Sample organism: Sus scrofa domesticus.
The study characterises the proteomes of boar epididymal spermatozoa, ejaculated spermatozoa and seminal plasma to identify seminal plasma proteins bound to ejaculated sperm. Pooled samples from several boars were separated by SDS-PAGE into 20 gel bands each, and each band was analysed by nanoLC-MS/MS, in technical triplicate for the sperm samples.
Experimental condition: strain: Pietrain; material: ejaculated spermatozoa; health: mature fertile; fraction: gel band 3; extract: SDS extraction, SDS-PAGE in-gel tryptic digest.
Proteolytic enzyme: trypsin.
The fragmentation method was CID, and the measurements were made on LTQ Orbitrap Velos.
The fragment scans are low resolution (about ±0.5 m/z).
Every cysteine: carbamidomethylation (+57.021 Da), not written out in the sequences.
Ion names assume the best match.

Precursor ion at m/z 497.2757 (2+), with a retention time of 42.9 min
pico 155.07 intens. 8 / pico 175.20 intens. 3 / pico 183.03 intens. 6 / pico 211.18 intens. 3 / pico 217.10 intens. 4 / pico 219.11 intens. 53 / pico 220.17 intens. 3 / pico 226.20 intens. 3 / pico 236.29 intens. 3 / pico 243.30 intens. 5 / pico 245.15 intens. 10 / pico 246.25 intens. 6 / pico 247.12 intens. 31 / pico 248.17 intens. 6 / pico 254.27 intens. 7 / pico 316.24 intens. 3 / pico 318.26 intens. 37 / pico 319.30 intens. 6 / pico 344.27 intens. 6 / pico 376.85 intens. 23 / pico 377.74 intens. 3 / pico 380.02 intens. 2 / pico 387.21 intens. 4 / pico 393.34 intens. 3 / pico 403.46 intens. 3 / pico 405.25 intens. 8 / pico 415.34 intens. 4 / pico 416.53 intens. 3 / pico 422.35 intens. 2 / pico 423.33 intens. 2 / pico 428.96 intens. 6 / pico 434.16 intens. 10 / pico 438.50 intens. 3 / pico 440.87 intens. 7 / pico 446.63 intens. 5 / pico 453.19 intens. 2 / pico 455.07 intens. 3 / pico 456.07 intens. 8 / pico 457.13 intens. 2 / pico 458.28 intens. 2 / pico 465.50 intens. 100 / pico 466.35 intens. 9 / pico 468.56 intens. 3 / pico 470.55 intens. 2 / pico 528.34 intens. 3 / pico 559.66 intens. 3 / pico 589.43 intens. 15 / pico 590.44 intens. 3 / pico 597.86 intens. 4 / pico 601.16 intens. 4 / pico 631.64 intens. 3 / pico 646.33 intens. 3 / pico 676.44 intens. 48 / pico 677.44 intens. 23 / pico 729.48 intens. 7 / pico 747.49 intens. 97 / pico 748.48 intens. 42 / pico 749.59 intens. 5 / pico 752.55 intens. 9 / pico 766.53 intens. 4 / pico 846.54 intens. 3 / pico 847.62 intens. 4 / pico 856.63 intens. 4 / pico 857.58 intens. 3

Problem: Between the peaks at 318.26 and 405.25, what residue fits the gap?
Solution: Measured gap 86.99 versus residue mass 87.03: a match to serine (S).

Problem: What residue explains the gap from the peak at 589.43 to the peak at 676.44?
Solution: The distance between the peaks is 87.01, which fits the residue mass of serine (S), 87.03.

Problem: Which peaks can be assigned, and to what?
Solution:
m/z 393.34: y3 +FVK
m/z 589.43: y5 +VP
m/z 676.44: y6 +S
m/z 747.49: y7 +A
m/z 846.54: y8 +V
m/z 247.12: b2 +M(+15.99)V
m/z 318.26: b3 +A
m/z 405.25: b4 +S
m/z 847.62: b8
m/z 729.48: y7-H2O
m/z 387.21: b4-H2O
m/z 219.11: a2
m/z 590.44: y5 isotope
m/z 677.44: y6 isotope

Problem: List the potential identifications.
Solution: {"M(+15.99)VASVPFVK": "98%"}

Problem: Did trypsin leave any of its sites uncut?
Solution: Missed cleavages: none.